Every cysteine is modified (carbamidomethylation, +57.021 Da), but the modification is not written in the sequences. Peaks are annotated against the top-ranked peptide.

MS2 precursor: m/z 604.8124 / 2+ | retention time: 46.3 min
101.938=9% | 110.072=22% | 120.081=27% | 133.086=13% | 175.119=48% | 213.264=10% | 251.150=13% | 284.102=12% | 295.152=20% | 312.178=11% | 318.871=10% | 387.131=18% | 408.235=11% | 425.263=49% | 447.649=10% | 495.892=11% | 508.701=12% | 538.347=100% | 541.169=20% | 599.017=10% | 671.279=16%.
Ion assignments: 175.119 y1 +R | 312.178 y2 +H | 425.263 y3 +L | 538.347 y4 +L | 671.279 b6 | 295.152 y2-NH3 | 408.235 y3-NH3 | 251.150 int(LH) | 387.131 int(PEC) | 110.072 imm(H)
Putative IDs:
1. NPECLGLLHR (confidence 90%)
Modified residues: only the fixed ones
Chemical formula: C51H85N17O15S
Theoretical neutral mass: 1207.6132 Da
Mass error: -2.4 ppm
Share of listed intensity explained: 68%
Bond coverage: 4 of 9
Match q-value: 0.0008
Observed mass: 1207.610 Da

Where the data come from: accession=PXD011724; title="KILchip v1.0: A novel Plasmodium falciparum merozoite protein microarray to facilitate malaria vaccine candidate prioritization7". The digestion used trypsin. Mass spectrometer: Q Exactive.